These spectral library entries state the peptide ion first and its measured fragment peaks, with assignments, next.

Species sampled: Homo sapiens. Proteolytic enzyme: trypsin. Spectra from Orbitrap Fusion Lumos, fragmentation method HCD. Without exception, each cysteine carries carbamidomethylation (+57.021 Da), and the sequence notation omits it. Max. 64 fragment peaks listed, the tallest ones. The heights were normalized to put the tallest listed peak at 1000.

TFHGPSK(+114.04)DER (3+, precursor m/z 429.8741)
```
Mz=115.05, I=159
Mz=120.08, I=126, ion=imm. F
Mz=129.10, I=915
Mz=130.05, I=255
Mz=130.09, I=173
Mz=141.10, I=241
Mz=147.11, I=315
Mz=149.04, I=189
Mz=169.10, I=97
Mz=175.12, I=342, ion=y1
Mz=178.21, I=298
Mz=178.23, I=96
Mz=195.09, I=227
Mz=215.10, I=134
Mz=221.13, I=644, ion=a2
Mz=240.13, I=235
Mz=241.08, I=105
Mz=257.14, I=81
Mz=285.13, I=239
Mz=286.15, I=93, ion=y2-H2O
Mz=294.68, I=82
Mz=303.20, I=142
Mz=304.16, I=1000, ion=y2
Mz=323.19, I=90
Mz=341.02, I=247
Mz=359.03, I=740
Mz=360.03, I=807
Mz=361.53, I=96
Mz=368.17, I=93, ion=b3-H2O
Mz=386.18, I=147, ion=b3
Mz=386.23, I=134
Mz=394.70, I=108
Mz=401.24, I=122
Mz=410.87, I=97
Mz=411.20, I=100
Mz=419.19, I=494, ion=y3
Mz=423.21, I=133, ion=y6++
Mz=432.25, I=101
Mz=443.20, I=127, ion=b4
Mz=450.27, I=144
Mz=463.23, I=205
Mz=469.24, I=87
Mz=491.74, I=286
Mz=505.78, I=199
Mz=514.79, I=91
Mz=520.25, I=118, ion=y8++
Mz=522.31, I=82
Mz=532.29, I=292
Mz=565.27, I=101
Mz=570.31, I=268
Mz=579.32, I=114
Mz=604.30, I=125
Mz=625.33, I=118
Mz=644.32, I=93
Mz=645.37, I=520
Mz=646.36, I=126
Mz=674.38, I=82
Mz=714.42, I=121
Mz=760.40, I=580
Mz=771.44, I=794
Mz=788.39, I=285
Mz=827.40, I=83, ion=y6-H2O
Mz=845.41, I=347, ion=y6
Mz=902.43, I=216, ion=y7
```
Assignment confidence: 0.99